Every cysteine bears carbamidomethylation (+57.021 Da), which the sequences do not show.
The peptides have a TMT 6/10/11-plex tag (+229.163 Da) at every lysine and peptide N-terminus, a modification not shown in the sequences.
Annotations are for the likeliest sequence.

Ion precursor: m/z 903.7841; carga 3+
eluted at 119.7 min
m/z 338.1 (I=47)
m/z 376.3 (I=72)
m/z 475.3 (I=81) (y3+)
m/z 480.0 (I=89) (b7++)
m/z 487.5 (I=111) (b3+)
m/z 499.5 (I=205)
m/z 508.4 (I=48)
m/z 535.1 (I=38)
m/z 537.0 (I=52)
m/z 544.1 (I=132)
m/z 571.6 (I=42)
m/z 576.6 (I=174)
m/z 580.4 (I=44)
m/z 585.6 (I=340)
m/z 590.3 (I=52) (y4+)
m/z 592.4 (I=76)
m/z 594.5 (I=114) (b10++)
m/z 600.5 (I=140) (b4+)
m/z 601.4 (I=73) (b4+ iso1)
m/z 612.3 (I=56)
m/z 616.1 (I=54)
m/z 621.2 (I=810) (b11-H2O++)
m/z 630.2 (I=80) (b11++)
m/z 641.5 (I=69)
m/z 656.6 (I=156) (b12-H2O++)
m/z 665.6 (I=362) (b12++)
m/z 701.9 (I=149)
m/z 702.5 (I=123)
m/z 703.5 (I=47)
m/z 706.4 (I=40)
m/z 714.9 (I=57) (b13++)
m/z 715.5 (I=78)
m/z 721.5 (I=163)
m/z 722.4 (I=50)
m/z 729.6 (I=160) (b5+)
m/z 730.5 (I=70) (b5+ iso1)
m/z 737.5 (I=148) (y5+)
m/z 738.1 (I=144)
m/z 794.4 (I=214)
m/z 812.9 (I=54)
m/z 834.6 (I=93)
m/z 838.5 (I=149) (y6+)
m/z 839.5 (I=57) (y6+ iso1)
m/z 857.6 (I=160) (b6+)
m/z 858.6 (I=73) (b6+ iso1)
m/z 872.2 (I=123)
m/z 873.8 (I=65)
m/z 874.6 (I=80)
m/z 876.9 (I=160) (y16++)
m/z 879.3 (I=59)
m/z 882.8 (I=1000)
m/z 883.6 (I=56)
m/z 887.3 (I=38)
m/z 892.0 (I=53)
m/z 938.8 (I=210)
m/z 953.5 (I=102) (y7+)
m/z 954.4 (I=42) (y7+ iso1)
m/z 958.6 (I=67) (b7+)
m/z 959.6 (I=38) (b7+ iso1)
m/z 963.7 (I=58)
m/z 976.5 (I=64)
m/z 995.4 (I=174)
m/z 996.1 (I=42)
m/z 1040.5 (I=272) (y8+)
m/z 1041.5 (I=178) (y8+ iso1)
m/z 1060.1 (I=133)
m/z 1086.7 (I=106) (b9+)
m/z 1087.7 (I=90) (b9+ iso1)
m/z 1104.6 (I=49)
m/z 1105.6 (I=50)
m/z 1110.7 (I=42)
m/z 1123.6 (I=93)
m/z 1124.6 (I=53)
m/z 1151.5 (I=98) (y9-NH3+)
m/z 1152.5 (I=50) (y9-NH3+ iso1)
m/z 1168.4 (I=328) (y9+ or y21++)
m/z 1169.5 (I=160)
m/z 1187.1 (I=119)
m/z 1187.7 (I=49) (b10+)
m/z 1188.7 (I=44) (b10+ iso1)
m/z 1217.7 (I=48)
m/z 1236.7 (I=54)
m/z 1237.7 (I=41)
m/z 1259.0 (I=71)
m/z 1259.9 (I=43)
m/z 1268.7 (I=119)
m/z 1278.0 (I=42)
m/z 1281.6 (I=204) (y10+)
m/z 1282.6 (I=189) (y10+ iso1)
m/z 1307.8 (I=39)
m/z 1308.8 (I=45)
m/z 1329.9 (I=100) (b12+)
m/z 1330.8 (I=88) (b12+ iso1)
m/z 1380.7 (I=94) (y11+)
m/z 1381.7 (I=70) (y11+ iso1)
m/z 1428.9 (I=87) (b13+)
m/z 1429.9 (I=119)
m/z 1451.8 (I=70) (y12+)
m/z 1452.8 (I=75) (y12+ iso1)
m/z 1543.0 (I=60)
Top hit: SGILEQTGATAAVLQSDTM[Oxidation]DHYR
Posterior probability: 99%
Formula: C111[13C]4H186N31[15N]O41S
Mass error: +1.0 ppm
Backbone bonds with an ion: 16 of 22
Taxon: Homo sapiens
Precursor neutral mass: 2708.330 Da
Order not fixed by the main ion series: S1-I3, G8-A9, L14-Q15, H21-R23

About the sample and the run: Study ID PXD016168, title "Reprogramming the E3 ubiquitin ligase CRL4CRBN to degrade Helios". Sample from Homo sapiens. Experimental condition: run type: fraction series; strain: Jurkat; material: cells; health: T-cell acute lymphoblastic leukemia cell line; time: 4 hours; tmt channels: vehicle (DMSO) x3, ALV1 1 µM, ALV2 1 µM; fraction: 20. Proteolysis: trypsin. The instrument in this experiment was Orbitrap Fusion Lumos; ions were fragmented by CID. Fragment masses are of low resolution, good to about 0.5 m/z.